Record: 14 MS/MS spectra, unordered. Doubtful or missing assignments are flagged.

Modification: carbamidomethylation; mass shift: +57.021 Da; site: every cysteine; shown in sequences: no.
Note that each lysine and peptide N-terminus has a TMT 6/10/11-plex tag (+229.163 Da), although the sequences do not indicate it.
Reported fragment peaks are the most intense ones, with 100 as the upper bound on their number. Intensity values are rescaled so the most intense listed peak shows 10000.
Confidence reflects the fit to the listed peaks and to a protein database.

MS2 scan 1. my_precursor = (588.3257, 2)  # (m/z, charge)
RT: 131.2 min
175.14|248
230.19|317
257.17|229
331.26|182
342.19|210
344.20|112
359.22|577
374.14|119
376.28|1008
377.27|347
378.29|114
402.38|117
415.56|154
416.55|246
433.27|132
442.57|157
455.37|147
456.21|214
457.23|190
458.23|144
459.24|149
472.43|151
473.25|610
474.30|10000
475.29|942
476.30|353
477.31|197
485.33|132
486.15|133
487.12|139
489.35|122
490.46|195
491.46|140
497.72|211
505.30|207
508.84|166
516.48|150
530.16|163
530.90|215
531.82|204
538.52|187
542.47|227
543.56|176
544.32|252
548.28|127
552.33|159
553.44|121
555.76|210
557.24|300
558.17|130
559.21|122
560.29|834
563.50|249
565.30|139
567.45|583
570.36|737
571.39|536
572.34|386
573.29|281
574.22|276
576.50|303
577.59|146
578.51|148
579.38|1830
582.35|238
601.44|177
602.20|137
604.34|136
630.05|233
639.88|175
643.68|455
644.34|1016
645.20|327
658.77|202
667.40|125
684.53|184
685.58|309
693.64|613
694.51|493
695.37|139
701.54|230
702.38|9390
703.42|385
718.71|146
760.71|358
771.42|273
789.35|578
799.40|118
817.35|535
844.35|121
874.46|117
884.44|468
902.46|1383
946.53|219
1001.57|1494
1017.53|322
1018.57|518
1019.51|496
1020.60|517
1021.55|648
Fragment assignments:
mz,ion
175.14,y1
257.17,y2-NH3
359.22,b1
474.30,y4
475.29,y4 isotope
579.38,parent-H2O^2
702.38,y6
703.42,y6 isotope
771.42,b5-H2O
789.35,b5
817.35,y7
884.44,b6-H2O
902.46,b6
1001.57,b7
Proposed sequence: EDLDSLVR, 0.99
PTMs: only the fixed ones
Error: -2.4 ppm
Bond coverage: 6 of 7
Protein: L-xylulose reductase (Dcxr, Q920P0)
Order not fixed by the main ion series: L3-D4

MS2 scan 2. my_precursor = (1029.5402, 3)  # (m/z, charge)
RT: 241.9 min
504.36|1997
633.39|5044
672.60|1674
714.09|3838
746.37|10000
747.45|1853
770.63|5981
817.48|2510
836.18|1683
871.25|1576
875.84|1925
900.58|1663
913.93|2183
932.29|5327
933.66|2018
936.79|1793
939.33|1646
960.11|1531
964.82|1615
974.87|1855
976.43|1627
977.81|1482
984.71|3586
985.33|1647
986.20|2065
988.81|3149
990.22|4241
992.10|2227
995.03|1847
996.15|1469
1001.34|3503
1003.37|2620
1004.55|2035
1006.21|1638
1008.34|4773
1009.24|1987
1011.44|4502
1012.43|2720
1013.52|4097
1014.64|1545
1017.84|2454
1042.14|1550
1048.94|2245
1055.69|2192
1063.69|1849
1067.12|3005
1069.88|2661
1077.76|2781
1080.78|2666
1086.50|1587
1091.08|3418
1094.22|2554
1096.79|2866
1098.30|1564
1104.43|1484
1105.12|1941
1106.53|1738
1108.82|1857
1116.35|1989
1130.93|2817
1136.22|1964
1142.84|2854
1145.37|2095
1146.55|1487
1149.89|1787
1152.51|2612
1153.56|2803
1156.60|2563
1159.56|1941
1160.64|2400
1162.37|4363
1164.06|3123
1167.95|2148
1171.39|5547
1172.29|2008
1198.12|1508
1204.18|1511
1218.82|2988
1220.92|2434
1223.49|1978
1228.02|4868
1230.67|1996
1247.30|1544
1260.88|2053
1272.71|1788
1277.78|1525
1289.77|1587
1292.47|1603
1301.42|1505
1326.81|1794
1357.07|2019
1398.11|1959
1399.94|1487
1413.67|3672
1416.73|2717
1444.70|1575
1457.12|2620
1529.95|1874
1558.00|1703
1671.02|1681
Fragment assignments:
mz,ion
504.36,y4
633.39,y5
714.09,b13-H2O^2
746.37,y6 or b6
770.63,b14-H2O^2
817.48,y7
836.18,b15^2
932.29,y8
986.20,y17^2
1094.22,y19^2
1160.64,y10
1162.37,b21-H2O^2 or y21-H2O^2
1171.39,y21^2 or b21^2
1228.02,b22^2
1230.67,b11
1292.47,b23^2
1413.67,b25^2
1416.73,y12
1444.70,b13
1671.02,b15
Proposed sequence: SVTASAPGSENLTLIQQEVDALEELSR, 0.90
PTMs: only the fixed ones
Error: +0.2 ppm
Bond coverage: 11 of 26
Order not fixed by the main ion series: S1-G8, S9-E10, L12-T13, E18-V19, A21-L22, E24-L25, S26-R27

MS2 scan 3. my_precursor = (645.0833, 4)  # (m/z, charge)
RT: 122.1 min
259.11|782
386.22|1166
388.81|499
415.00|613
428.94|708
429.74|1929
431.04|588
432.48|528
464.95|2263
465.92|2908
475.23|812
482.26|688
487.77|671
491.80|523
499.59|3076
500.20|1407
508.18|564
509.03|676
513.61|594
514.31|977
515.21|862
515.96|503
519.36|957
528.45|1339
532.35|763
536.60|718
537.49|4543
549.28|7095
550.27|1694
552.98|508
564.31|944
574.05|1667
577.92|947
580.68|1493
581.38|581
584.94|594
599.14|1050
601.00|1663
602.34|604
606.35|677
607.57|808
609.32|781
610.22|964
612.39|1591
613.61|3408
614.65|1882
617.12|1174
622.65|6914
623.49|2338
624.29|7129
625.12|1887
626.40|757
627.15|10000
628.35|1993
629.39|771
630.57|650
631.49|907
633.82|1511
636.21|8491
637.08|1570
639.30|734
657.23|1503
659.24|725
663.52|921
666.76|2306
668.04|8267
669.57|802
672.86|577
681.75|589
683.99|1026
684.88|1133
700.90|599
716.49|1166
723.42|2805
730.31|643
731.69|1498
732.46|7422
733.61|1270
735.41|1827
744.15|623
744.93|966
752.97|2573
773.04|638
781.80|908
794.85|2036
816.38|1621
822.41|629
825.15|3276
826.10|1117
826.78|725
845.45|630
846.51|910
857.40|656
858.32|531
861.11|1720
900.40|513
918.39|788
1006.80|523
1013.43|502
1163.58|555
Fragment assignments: none
Proposed sequence: unknown

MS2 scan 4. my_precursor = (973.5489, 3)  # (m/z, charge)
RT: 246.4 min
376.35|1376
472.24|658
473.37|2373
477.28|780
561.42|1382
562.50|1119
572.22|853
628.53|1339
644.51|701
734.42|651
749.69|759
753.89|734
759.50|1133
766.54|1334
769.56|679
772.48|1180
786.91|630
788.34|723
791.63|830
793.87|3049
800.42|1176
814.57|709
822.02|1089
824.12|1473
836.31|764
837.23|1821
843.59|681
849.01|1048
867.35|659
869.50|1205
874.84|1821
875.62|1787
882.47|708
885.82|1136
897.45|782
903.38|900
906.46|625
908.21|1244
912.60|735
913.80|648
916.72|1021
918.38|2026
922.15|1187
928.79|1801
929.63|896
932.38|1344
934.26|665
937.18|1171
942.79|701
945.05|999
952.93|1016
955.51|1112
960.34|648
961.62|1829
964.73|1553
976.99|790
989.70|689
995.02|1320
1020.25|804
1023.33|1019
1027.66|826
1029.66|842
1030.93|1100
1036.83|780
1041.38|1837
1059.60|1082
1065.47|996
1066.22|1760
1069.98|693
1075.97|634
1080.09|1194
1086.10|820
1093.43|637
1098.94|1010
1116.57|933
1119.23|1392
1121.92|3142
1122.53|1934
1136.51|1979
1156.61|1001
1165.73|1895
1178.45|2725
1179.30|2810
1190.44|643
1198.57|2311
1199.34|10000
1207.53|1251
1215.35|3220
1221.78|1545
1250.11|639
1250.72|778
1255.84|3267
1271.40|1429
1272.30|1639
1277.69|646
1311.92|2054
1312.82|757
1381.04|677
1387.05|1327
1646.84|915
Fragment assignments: none
Proposed sequence: unknown

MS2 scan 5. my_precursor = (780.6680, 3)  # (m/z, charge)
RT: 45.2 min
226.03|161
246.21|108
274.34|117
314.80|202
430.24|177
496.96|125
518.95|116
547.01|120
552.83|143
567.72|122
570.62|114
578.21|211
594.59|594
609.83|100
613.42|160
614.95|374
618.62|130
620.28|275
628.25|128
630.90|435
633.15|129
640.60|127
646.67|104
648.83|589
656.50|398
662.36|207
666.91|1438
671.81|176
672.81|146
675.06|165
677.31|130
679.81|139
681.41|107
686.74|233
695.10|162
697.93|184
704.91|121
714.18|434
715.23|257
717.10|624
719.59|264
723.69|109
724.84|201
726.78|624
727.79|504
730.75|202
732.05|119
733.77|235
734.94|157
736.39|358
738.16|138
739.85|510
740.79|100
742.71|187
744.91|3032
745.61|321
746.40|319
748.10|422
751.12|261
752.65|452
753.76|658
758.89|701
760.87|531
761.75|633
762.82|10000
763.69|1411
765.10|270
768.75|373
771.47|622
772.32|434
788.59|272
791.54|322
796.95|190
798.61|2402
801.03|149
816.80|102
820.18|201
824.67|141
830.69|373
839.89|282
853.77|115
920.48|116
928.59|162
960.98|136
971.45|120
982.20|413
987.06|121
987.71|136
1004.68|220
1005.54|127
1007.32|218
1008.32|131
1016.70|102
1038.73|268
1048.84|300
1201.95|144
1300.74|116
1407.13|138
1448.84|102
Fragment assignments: none
Proposed sequence: no peptide assigned

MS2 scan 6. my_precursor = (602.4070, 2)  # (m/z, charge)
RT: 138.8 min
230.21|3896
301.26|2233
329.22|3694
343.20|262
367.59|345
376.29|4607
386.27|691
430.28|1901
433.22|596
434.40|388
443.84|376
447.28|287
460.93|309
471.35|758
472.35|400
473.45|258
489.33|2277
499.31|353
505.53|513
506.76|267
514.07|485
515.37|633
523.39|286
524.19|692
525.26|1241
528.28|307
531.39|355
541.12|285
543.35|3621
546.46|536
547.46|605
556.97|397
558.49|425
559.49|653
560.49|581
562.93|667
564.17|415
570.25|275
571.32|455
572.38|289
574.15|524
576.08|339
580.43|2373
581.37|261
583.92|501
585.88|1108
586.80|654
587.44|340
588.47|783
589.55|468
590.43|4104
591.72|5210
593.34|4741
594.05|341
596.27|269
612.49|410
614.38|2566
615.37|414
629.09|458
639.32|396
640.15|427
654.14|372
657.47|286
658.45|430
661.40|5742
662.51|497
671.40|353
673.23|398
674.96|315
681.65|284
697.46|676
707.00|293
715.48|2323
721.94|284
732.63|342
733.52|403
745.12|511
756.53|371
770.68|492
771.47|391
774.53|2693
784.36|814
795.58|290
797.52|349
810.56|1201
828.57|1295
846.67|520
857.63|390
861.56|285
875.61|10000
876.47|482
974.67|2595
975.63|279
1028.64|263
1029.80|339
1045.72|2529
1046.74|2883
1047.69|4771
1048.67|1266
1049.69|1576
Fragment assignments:
mz,ion
301.26,a1
329.22,b1
376.29,y1
430.28,b2
471.35,y2-H2O
489.33,y2
515.37,a3
525.26,b3-H2O
543.35,b3
590.43,y3
593.34,parent-H2O^2
614.38,b4
615.37,b4 isotope
661.40,y4
662.51,y4 isotope
697.46,b5-H2O
715.48,b5
756.53,y5-H2O
774.53,y5
810.56,b6-H2O
828.57,b6
857.63,y6-H2O
875.61,y6
876.47,y6 isotope
Proposed sequence: VTLATLK, 0.90
PTMs: only the fixed ones
Error: -0.8 ppm
Bond coverage: 6 of 6
Order not fixed by the main ion series: none

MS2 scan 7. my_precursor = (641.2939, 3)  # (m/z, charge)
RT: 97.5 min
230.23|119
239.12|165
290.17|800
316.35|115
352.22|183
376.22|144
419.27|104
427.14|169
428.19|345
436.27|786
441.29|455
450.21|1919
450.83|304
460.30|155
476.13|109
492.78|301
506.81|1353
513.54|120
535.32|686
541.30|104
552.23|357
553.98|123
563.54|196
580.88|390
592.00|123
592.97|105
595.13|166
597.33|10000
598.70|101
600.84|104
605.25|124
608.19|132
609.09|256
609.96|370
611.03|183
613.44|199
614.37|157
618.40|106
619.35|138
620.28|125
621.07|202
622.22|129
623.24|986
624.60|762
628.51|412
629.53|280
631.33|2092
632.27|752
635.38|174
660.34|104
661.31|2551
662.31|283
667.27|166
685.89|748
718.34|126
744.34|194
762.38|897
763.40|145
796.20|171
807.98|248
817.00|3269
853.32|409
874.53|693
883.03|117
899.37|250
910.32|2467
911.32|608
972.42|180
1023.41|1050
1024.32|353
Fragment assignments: none
Proposed sequence: no confident match

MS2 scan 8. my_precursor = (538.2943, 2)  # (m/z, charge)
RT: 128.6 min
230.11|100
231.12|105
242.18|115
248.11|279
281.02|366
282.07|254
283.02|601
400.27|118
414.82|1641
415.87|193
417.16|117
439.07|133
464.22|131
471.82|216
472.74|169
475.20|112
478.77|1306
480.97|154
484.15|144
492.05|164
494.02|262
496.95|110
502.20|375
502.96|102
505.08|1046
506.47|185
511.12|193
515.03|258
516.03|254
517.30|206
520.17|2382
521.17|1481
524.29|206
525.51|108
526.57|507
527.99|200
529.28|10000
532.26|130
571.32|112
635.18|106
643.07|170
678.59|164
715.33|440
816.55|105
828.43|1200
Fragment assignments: none
Proposed sequence: unassigned

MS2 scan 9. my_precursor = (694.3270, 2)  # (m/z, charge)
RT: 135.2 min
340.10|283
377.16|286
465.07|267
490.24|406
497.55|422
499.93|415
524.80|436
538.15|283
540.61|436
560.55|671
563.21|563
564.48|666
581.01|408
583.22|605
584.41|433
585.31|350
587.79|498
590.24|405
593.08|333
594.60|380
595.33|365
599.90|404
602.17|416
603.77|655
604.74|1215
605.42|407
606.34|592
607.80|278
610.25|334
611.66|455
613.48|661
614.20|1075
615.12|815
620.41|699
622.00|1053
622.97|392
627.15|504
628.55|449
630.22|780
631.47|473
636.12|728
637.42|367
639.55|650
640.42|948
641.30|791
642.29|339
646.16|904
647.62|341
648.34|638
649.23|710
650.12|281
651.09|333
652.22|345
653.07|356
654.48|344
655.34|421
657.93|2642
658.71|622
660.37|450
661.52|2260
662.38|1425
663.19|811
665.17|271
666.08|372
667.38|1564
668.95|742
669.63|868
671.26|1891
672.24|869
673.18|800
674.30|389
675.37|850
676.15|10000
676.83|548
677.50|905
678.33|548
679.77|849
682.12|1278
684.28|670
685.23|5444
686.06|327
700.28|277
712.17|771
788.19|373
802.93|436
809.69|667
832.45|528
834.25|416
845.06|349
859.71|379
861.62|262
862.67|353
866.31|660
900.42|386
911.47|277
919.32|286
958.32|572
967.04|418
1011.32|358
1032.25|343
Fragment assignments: none
Proposed sequence: no reliable match

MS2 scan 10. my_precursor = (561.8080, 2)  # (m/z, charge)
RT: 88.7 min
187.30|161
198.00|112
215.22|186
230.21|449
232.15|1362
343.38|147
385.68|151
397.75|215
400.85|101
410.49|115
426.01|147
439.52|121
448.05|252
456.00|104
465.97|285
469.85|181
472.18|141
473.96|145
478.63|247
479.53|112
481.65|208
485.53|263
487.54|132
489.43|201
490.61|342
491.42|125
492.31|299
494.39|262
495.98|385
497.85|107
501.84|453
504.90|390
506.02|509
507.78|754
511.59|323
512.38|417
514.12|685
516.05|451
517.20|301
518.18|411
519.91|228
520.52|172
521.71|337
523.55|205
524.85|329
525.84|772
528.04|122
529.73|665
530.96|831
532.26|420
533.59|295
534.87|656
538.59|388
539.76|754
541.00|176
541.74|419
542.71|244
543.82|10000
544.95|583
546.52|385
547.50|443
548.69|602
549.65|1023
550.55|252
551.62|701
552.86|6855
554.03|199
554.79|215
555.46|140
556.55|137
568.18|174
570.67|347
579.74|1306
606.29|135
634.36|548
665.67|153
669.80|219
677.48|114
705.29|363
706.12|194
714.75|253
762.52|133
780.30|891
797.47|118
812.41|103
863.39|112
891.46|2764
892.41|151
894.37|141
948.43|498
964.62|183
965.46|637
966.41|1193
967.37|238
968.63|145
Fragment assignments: none
Proposed sequence: no confident match

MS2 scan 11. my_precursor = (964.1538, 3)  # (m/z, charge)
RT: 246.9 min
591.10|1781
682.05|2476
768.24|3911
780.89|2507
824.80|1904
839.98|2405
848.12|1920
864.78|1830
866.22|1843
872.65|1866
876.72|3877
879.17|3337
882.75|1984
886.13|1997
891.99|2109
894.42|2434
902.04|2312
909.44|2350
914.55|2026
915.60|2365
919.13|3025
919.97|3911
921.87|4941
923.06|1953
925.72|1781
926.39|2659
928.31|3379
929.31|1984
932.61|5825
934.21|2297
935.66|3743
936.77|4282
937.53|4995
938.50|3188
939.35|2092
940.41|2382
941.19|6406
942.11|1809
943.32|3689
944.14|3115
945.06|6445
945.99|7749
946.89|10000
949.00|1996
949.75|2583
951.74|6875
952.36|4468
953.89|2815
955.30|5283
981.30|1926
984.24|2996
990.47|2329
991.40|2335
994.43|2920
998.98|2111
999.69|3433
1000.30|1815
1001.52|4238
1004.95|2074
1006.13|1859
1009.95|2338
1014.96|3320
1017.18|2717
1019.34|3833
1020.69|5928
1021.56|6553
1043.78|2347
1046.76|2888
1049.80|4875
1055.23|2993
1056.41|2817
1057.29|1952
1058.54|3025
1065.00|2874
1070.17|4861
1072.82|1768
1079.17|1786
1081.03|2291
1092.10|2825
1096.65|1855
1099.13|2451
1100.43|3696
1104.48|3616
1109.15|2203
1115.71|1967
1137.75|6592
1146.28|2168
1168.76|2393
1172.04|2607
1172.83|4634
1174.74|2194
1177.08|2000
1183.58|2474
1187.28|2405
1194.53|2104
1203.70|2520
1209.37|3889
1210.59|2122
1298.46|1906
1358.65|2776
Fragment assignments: none
Proposed sequence: no peptide assigned

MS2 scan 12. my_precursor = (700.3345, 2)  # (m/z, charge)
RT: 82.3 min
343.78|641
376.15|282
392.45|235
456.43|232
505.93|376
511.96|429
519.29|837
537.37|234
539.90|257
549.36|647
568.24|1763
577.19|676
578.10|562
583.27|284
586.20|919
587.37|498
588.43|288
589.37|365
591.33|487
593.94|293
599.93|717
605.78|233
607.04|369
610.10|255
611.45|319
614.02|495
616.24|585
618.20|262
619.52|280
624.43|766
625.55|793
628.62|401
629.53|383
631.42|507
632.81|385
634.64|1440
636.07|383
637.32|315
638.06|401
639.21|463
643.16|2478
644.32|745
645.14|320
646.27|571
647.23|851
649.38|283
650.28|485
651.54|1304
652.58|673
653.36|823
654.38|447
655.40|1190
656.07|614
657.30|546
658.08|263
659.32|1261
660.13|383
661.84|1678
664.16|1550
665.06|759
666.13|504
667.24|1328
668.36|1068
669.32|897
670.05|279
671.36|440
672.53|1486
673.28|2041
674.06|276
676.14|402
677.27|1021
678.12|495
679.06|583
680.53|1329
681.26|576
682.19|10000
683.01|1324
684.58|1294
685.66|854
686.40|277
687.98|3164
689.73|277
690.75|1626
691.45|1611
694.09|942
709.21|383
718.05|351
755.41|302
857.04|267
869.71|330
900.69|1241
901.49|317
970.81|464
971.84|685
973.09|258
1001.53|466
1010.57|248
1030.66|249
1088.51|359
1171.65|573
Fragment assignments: none
Proposed sequence: no confident match

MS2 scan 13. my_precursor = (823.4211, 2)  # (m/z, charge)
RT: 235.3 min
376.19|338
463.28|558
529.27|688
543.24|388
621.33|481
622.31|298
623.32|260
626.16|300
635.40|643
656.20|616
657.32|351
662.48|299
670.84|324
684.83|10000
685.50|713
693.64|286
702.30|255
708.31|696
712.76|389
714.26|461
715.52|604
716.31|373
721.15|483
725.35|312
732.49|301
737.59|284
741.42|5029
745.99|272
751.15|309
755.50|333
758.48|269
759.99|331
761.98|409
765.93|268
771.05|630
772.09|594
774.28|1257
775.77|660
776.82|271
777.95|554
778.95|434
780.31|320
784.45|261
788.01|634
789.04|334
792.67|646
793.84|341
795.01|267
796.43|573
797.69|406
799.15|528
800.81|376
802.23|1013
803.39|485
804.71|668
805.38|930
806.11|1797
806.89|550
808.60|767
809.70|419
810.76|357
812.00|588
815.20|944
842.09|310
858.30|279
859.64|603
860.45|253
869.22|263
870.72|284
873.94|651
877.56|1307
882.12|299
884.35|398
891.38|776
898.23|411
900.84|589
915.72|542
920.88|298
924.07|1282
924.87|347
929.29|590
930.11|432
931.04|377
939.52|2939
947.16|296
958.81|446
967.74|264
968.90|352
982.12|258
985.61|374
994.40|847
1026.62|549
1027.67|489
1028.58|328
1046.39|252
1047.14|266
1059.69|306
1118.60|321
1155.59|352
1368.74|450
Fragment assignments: none
Proposed sequence: not identified

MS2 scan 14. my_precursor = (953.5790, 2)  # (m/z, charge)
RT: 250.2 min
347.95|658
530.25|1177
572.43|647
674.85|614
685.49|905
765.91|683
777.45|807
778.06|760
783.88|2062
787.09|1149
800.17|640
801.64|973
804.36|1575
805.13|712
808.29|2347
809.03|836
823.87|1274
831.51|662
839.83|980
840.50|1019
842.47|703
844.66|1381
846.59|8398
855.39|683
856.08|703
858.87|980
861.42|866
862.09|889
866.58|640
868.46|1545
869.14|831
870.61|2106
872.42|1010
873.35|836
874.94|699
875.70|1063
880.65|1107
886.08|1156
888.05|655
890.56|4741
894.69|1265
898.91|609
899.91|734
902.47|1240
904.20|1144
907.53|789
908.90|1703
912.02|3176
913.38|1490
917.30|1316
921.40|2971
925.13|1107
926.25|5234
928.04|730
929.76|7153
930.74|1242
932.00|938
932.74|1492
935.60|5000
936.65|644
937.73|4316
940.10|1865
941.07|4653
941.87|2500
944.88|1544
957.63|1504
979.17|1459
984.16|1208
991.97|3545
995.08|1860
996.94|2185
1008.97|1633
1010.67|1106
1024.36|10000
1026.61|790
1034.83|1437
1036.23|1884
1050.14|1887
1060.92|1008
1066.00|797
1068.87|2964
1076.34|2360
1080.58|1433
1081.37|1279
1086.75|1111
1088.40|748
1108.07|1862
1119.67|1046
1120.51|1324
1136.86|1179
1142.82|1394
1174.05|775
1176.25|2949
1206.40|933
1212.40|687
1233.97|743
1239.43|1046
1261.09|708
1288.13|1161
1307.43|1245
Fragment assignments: none
Proposed sequence: unknown

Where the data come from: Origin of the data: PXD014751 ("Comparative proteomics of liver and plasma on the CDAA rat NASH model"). Sample species: Rattus norvegicus. The sample: strain: Han Wistar (RjHan:WI); time: 12 weeks on diet; diet: CDAA and CSAA animals mixed in one TMT plex. Digestion enzyme: trypsin. MS instrument: Orbitrap Fusion Lumos | fragmentation: CID. Fragment m/z values are accurate only to about 0.5.